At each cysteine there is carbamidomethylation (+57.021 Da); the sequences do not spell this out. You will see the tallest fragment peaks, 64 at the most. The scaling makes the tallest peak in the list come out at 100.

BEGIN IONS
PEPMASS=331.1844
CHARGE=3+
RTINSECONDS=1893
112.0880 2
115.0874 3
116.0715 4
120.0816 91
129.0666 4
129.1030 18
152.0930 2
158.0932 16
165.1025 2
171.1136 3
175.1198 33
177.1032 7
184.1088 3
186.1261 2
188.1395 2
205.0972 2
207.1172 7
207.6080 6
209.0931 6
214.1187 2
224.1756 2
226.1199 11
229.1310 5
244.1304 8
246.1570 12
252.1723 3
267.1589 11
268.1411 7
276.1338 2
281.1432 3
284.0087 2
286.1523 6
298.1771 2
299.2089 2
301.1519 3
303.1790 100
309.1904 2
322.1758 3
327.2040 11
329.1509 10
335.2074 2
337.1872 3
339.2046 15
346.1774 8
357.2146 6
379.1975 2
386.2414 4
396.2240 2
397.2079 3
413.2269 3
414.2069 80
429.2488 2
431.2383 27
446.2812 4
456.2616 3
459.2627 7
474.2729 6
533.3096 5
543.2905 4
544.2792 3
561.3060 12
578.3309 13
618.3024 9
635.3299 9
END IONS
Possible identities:
- DKLGFQGAR - 0.99
Mods: none
Molecular formula: C43H70N14O13
Calculated monoisotopic mass: 990.5247 Da
Intensity explained: 76%
Bond coverage: 6 of 8
Protein: Dead end protein homolog 1 (DND1, Q8IYX4)
Position in protein: 248-256
Measured neutral mass: 990.531 Da
Order not shown by the fragments: D1-K2, G4-F5
Fragment assignments: 303.1790 -> y3 | 120.0816 -> immonium F | 414.2069 -> y4-NH3 | 175.1198 -> y1 | 431.2383 -> y4 | 158.0932 -> y1-NH3 | 339.2046 -> b3-H2O | 561.3060 -> b5 | 246.1570 -> y2 | 226.1199 -> b2-H2O | 618.3024 -> y6-NH3 | 635.3299 -> y6 | 244.1304 -> b2 | 177.1032 -> GF-CO internal | 207.6080 -> y4-NH3 2+ | 286.1523 -> y3-NH3 | 357.2146 -> b3 | 533.3096 -> a5 | 229.1310 -> y2-NH3 | 129.0666 -> GA internal | 446.2812 -> KLGF internal | 543.2905 -> b5-H2O | 544.2792 -> b5-NH3 | 171.1136 -> LG internal | 281.1432 -> y5-NH3 2+ | 413.2269 -> y4-H2O | 397.2079 -> b4-NH3 | 299.2089 -> KLG internal | 152.0930 -> y3 2+ | 205.0972 -> GF internal | 112.0880 -> immonium R-NH3 | 276.1338 -> FQ internal | 396.2240 -> b4-H2O

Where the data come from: Species of origin: Homo sapiens. Cleavage enzyme: trypsin. The peptide ions were fragmented by HCD.